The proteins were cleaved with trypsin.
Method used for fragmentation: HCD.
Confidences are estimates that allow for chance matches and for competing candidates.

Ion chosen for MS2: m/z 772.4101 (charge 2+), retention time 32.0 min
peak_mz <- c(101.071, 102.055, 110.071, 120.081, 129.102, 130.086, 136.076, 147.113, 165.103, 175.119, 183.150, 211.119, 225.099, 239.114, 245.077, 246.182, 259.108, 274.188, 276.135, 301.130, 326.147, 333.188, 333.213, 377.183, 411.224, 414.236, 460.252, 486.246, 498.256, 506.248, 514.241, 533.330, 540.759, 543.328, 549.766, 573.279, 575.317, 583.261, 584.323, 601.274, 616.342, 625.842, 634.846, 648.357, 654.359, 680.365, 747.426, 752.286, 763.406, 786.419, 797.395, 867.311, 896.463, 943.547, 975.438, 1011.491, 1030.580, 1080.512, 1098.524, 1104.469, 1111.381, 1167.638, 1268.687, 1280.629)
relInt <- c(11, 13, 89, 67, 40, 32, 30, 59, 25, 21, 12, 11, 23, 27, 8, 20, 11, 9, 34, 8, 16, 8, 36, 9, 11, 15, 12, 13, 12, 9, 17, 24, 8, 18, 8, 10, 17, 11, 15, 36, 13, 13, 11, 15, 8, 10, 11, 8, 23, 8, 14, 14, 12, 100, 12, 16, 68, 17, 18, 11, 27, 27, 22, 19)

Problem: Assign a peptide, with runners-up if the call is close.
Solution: FQTHSPVVDSISVK - 99%

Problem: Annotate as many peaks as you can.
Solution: 147.113 (y1 +K), 246.182 (y2 +V), 333.213 (y3 +S), 533.330 (y5 +SI), 648.357 (y6 +D), 747.426 (y7 +V), 943.547 (y9 +PV), 1030.580 (y10 +S), 1167.638 (y11 +H), 584.323 (y11^2), 1268.687 (y12 +T), 634.846 (y12^2), 276.135 (b2 +FQ), 377.183 (b3 +T), 514.241 (b4 +H), 601.274 (b5 +S), 797.395 (b7 +PV), 896.463 (b8 +V), 1011.491 (b9 +D), 506.248 (b9^2), 1098.524 (b10 +S), 549.766 (b10^2), 129.102 (y1-18), 130.086 (y1-17), 575.317 (y11-18^2), 625.842 (y12-18^2), 259.108 (b2-17), 583.261 (b5-18), 1080.512 (b10-18), 540.759 (b10-18^2), 1280.629 (b12-18), 486.246 (a4), 573.279 (a5), 763.406 (precursor-18^2), 211.119 (TH-28 internal), 225.099 (HS internal), 239.114 (TH internal), 326.147 (THS internal), 411.224 (PVVD internal), 498.256 (PVVDS internal), 101.071 (imm Q), 110.071 (imm H), 120.081 (imm F)

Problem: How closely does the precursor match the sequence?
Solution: The calculated m/z is 772.4094, so the error is +0.9 ppm.

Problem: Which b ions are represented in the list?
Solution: b2, b3, b4, b5, b7, b8, b9 and b10.

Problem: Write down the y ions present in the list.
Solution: y1, y2, y3, y5, y6, y7, y9, y10, y11 and y12.